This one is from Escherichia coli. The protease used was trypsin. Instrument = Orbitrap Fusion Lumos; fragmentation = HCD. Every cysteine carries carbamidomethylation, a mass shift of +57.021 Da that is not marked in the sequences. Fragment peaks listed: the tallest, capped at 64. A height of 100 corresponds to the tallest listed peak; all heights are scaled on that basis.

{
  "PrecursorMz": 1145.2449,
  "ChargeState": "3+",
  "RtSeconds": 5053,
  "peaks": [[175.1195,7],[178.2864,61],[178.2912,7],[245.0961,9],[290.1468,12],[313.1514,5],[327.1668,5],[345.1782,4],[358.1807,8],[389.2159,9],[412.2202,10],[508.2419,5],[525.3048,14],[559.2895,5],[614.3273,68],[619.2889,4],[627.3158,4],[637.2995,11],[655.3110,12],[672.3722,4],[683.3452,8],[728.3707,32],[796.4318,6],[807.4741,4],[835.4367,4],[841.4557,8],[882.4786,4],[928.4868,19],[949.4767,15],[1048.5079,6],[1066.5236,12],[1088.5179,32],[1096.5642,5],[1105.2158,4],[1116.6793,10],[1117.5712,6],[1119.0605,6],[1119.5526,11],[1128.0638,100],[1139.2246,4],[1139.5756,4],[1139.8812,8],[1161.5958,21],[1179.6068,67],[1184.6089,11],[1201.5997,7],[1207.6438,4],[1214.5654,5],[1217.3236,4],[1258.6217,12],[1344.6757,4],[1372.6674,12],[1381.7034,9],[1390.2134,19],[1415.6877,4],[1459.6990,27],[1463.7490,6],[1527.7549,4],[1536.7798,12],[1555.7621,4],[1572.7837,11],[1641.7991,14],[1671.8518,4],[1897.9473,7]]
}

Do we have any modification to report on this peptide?
Yes. The peptide carries the following: oxidation on M13.

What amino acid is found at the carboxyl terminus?
R = arginine.

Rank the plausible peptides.
GTSVYFPSQVIPM[Oxidation]LPEVLSNGLCSLNPQVDR, very high

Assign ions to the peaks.
175.12: y1 | 245.10: int PM[Oxidation] | 290.15: y2 | 313.15: int PSQ | 327.17: b4-H2O | 345.18: b4 | 358.18: int IPM[Oxidation] | 389.22: y3 | 412.22: int PSQV | 508.24: b5 | 525.30: int PSQVI | 614.33: y5 | 627.32: a6 | 637.30: b6-H2O | 655.31: b6 | 683.35: int PM[Oxidation]LPEV | 728.37: y6 | 841.46: y7 | 928.49: y8 | 949.48: y17^2 | 1048.51: b10-H2O | 1066.52: b10 | 1088.52: y9 | 1119.06: y20-H2O^2 | 1119.55: y20-NH3^2 | 1128.06: y20^2 | 1139.58: precursor-NH3^3 | 1161.60: b11-H2O | 1179.61: b11 | 1184.61: y21^2 | 1201.60: y10 | 1258.62: y11 | 1372.67: y12 | 1381.70: y25-NH3^2 | 1390.21: y25^2 | 1459.70: y13 | 1463.75: y26^2 | 1536.78: b14 | 1555.76: y14-NH3 | 1572.78: y14 | 1671.85: y15 | 1897.95: y17

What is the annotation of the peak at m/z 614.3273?
The signal at m/z 614.3273 corresponds to y5, namely the last 5 residues (PQVDR), charge 1+.

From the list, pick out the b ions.
b4, b5, b6, b10, b11 and b14.

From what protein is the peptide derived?
Ribonuclease R (rnr, P21499), residues 320 to 350.

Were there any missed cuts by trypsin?
No missed sites.